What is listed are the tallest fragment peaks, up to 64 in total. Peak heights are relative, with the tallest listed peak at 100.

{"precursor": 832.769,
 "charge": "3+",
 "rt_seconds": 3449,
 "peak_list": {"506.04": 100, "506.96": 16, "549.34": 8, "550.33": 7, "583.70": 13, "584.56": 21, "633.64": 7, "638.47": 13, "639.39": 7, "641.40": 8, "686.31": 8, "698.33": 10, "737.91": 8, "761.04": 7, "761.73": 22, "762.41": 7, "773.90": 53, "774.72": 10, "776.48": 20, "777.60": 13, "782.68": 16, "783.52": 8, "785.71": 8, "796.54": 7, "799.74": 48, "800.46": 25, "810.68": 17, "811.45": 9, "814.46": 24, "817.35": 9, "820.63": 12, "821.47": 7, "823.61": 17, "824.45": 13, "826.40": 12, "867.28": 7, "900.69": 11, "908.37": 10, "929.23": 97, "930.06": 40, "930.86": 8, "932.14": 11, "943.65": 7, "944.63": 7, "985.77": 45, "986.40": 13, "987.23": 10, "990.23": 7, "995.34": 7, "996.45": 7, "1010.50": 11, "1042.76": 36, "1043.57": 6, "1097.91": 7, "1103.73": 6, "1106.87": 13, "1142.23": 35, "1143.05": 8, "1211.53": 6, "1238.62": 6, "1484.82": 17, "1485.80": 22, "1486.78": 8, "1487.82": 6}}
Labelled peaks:
549.34  y4+
686.31  y5+ +H
1010.50  y8+ +PQV
506.04  y8++
633.64  y10++ +VR
698.33  y11++ +E
929.23  y15++
985.77  y16++ +L
1042.76  y17++ +L
1106.87  y18++ +Q
1142.23  y19++ +A
761.73  y19+++
799.74  y20+++ +L
638.47  b6+
1485.80  b13+
814.46  a8+
826.40  precursor-H2O+++
639.39  b6+ isotope
1486.78  b13+ isotope
Assignment: VLAQLLGM[Oxidation]VC[Carbamidomethyl]EVRPQVHPNYR at M+1 [likely] / VLAQ[Deamidated]LLGM[Oxidation]VC[Carbamidomethyl]EVRPQVHPNYR [unlikely]
The 1 Da shift has two readings: isotope or deamidation.
From protein: V-type proton ATPase subunit G 2 (Atp6v1g2, Q9WTT4); Precursor neutral mass: 2495.285 Da (M+1 peak)

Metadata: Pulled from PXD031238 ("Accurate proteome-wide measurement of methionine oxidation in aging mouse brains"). Sample origin: Mus musculus. Recorded for this sample: strain: C57BL/6; material: brain cortex. Proteolysis: trypsin. The instrument in this experiment was Orbitrap Fusion Lumos; ions were fragmented by CID. MS2 resolution: low (0.5 m/z tolerance).